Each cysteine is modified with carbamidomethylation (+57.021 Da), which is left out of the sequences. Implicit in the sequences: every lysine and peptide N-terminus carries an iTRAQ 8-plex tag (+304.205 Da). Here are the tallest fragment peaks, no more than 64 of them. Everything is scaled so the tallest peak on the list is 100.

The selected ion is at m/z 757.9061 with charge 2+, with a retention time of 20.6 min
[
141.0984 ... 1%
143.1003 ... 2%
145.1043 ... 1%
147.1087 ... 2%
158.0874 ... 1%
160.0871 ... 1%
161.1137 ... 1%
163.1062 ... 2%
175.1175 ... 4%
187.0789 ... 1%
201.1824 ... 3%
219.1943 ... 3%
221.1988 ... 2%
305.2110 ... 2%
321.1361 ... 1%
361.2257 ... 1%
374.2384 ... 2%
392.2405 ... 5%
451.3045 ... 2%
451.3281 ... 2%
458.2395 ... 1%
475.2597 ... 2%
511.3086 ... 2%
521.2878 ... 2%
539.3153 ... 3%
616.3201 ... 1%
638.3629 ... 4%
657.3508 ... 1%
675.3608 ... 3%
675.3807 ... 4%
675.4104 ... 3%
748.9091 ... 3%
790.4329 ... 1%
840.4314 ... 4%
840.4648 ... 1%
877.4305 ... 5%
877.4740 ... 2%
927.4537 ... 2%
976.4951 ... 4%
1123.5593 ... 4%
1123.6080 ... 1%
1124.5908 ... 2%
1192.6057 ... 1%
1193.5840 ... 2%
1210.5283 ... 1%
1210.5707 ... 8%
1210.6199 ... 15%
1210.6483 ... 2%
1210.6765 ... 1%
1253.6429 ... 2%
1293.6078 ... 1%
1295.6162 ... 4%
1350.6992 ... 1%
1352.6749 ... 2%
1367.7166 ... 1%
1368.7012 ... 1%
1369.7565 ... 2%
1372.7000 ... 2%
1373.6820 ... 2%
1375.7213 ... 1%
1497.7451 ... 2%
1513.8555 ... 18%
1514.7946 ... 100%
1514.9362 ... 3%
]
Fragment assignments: y1+ = 175.1175, intact tag = 305.2110, b1+ = 392.2405, y4-NH3+ = 458.2395, y4+ = 475.2597, a2+ = 511.3086, b2+ = 539.3153, y6-H2O+ = 657.3508, y6+ = 675.3807, parent-H2O++ = 748.9091, b5+ = 840.4314, y8+ = 877.4305, b6+ = 927.4537, y9+ = 976.4951, y10+ = 1123.5593, b9+ = 1253.6429, parent+ = 1514.7946
Suggested sequence: SFVSDSINVSR
Est. probability: 99%
Other possibilities: n/a
Elemental formula: C58[13C]7H107N18[15N]O22 | Calculated monoisotopic mass: 1513.8043 Da | Mass error: -4.4 ppm | Cleavages seen: 8 of 10 | Neutral mass: 1513.798 Da

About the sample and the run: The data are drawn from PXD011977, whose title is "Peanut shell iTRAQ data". Species sampled: Arachis hypogaea. Sample conditions: run type: fraction series; material: shell; extract: high-pH reversed-phase peptide fraction; itraq channels: mixed treatment conditions. Proteolytic enzyme: trypsin. The mass spectrometer used for acquisition was TripleTOF 5600.